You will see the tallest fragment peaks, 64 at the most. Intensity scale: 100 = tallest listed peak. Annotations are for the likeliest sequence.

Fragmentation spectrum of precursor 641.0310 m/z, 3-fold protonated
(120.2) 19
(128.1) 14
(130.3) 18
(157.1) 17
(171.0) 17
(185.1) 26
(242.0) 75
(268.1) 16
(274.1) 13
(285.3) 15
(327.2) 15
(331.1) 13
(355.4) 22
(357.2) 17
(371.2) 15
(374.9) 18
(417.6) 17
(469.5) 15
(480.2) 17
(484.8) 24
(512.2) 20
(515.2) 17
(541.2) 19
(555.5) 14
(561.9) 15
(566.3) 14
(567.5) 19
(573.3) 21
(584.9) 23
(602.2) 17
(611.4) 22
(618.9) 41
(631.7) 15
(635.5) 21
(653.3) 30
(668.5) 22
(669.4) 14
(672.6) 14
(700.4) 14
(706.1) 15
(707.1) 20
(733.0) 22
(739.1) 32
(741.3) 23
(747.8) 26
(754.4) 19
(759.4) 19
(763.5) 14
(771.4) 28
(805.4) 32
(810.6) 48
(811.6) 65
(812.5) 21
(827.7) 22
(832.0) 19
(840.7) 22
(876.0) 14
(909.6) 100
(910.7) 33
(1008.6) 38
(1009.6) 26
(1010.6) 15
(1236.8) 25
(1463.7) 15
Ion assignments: y3 +LAK 331.1, y5 +AL 515.2, y8 +GTH 810.6, y9 +V 909.6, y10 +V 1008.6, y11+++ +I 374.9, y12 +D 1236.8, y12++ 618.9, y13++ +V 668.5, y15++ +GT 747.8, y16++ +D 805.4, y17++ +A 840.7, b3 +AGL 242.0, b13++ 584.9, a4 285.3, b16++ or y15-NH3++ 739.1, y9 M+1 910.7, y10 M+1 1009.6
Proposed peptide: AGLADGTVDIVVGTHALLAK
Chance of being right: 0.99
Other candidates: -
Modifications: none
Monoisotopic mass: 1920.0680 Da
Mass error: +1.6 ppm
Explained intensity: 41%
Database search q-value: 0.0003
Observed mass: 1920.071 Da

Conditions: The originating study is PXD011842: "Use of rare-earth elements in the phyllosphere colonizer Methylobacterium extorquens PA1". The sample comes from Methylorubrum extorquens PA1. Conditions of this sample: strain: PA1; material: bacterial cells. Enzyme used for proteolysis: trypsin. Instrument used: Orbitrap Fusion. Fragmentation used: HCD. Fragment tolerance: 0.5 m/z.